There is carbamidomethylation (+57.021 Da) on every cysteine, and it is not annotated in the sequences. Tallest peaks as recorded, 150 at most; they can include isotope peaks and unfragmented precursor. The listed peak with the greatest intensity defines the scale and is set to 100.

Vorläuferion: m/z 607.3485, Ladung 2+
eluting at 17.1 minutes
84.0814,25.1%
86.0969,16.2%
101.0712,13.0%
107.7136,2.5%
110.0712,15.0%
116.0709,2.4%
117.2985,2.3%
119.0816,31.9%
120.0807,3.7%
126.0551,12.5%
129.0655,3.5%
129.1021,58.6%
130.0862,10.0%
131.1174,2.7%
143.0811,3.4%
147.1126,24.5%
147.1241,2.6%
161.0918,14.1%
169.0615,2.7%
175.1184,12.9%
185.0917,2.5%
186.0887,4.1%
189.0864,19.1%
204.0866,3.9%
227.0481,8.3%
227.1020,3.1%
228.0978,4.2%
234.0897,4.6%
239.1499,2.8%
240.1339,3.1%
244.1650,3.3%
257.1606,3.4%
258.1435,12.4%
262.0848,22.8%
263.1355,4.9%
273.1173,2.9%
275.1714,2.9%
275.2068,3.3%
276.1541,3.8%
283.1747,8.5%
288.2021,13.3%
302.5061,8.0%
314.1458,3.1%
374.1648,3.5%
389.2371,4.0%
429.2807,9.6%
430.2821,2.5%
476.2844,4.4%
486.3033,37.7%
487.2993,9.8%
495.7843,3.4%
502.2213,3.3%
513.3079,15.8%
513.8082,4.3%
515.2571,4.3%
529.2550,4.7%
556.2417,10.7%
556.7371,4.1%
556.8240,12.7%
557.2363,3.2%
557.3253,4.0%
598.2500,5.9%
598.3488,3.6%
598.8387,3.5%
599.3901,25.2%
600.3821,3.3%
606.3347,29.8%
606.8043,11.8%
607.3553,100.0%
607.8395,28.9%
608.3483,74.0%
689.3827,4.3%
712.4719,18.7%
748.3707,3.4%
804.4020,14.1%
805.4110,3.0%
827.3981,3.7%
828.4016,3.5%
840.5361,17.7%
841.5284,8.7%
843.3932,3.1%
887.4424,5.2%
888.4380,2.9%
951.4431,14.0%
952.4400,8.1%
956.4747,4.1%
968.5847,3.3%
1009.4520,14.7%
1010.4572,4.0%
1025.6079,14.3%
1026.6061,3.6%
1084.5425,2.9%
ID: TSGQQILGPGKK
Confidence in the match: 99%
PTMs: none | Elemental formula: C52H92N16O17 | Calculated mass: 1212.6826 Da | Share of listed intensity explained: 39% | Cleavages seen: 10 of 11
Peak annotations:
y1-18	129.1021
y5	486.3033
y6	599.3901
imm. K-17	84.0814
y1	147.1126
b2	189.0864
y7	712.4719
y8	840.5361
imm. L/I	86.0969
y10^2+	513.3079
y10	1025.6079
a2	161.0918
imm. Q	101.0712
y11^2+	556.8240
y1-17	130.0862
y4	429.2807
int PGK	283.1747
y9-17^2+	476.2844
y10^2+ M+1	513.8082
b3-18	228.0978
y11^2+ M+1	557.3253
y10 M+1	1026.6061
parent-18^2+	598.3488
b4	374.1648
parent-17^2+	598.8387
y9	968.5847
y2	275.2068
b5	502.2213
int GQQ	314.1458
int SGQ	273.1173
y4 M+1	430.2821

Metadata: Material from Nasonia vitripennis was analysed. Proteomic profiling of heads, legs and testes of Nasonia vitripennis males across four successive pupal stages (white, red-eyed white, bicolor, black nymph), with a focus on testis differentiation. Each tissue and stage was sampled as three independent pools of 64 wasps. The peptides come from proteins digested with trypsin. Instrument = Q Exactive HF.